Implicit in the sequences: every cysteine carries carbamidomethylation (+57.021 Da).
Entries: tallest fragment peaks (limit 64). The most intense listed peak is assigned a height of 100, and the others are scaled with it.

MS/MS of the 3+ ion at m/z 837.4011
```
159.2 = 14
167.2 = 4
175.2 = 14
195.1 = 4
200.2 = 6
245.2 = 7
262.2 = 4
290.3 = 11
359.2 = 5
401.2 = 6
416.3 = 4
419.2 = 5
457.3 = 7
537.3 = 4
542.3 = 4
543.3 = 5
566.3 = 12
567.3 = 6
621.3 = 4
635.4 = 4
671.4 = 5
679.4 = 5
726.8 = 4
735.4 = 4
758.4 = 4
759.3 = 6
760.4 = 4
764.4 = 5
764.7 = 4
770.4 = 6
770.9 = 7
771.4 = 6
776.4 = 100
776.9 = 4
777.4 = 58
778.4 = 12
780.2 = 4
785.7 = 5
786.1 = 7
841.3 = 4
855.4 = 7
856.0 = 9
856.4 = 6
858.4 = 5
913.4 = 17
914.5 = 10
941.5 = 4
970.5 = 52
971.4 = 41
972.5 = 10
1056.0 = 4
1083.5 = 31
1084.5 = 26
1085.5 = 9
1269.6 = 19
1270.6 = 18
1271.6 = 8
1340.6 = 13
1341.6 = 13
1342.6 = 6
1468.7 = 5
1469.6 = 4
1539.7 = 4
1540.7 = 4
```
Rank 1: VGPM[Oxidation]NNGDGLAQAWLGHPIFEDR [firm, 99%]
Chemical formula: C110H164N32O34S
Bond coverage: 16 of 22
Source protein: Photosystem II CP47 reaction center protein (psbB, Q10VU0)
Location: 327-349
Residues the ladder does not order: V1-N6, G7-D8
Fragment annotation: {"159.2": "imm(W)", "175.2": "y1", "290.3": "y2", "419.2": "y3", "457.3": "y7 2+", "542.3": "y9 2+", "566.3": "y4", "567.3": "y4 iso1", "621.3": "b13 2+", "635.4": "y10 2+", "679.4": "y5", "758.4": "y6-H2O", "759.3": "y6-NH3", "770.4": "y13 2+", "776.4": "y6", "841.3": "b9-NH3", "855.4": "y15 2+", "858.4": "b9", "913.4": "y7", "914.5": "y7 iso1", "941.5": "y17 2+", "970.5": "y8", "1083.5": "y9", "1084.5": "y9 iso1", "1269.6": "y10", "1270.6": "y10 iso1", "1340.6": "y11", "1341.6": "y11 iso1", "1468.7": "y12", "1469.6": "y12 iso1", "1539.7": "y13", "1540.7": "b15"}

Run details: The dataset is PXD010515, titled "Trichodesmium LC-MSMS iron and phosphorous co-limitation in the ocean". This sample is of Trichodesmium erythraeum IMS101 origin. Cleavage enzyme: trypsin. Instrument = Orbitrap Fusion. Fragment masses are of low resolution, good to about 0.5 m/z.